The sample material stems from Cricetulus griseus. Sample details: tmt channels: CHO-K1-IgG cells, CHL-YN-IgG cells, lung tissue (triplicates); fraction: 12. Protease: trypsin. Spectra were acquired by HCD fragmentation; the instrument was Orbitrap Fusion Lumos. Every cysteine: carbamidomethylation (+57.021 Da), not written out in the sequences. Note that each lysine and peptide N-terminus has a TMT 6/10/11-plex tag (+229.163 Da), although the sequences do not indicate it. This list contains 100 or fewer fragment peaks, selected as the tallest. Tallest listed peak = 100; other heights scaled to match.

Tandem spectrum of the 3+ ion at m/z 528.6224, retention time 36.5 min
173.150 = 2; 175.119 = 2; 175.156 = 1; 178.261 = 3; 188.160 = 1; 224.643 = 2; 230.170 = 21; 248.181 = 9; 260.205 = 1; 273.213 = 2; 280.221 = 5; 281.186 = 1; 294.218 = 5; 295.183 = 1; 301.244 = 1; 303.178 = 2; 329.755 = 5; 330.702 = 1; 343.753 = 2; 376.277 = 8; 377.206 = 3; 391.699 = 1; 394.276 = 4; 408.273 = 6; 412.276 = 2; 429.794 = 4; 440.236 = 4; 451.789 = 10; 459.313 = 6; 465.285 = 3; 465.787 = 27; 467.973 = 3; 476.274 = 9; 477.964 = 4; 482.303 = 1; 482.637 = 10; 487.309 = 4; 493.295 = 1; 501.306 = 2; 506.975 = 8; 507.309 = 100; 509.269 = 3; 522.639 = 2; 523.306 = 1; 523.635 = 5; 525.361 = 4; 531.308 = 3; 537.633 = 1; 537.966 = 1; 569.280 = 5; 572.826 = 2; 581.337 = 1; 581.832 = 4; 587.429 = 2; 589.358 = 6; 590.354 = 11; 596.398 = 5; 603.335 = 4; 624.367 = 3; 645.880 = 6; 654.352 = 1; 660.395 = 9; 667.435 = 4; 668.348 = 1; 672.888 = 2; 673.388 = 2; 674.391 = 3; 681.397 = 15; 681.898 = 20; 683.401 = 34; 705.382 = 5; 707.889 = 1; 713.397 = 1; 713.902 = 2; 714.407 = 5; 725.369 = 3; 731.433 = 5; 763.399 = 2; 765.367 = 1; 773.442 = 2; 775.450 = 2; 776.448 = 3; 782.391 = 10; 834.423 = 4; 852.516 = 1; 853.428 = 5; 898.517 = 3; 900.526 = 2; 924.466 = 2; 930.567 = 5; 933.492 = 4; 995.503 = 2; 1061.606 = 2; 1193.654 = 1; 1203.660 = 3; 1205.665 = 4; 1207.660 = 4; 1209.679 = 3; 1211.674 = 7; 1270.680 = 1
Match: M(ox)VLAAAGGVEHQR
Probability: 99%
Mods: oxidation on M1; Matched intensity: 21%; Precursor neutral mass: 1582.845 Da
Fragment assignments: 175.12 is y1; 230.17 is intact tag; 303.18 is y2; 377.21 is b1; 391.70 is y7++; 412.28 is b2-CH4SO; 440.24 is y3; 476.27 is b2; 525.36 is b3-CH4SO; 569.28 is y4; 589.36 is b3; 596.40 is b4-CH4SO; 660.40 is b4; 667.44 is b5-CH4SO; 668.35 is y5; 705.38 is b12++; 725.37 is y6; 731.43 is b5; 765.37 is y7-NH3; 782.39 is y7; 852.52 is b8-CH4SO; 853.43 is y8; 924.47 is y9; 995.50 is y10; 1207.66 is y12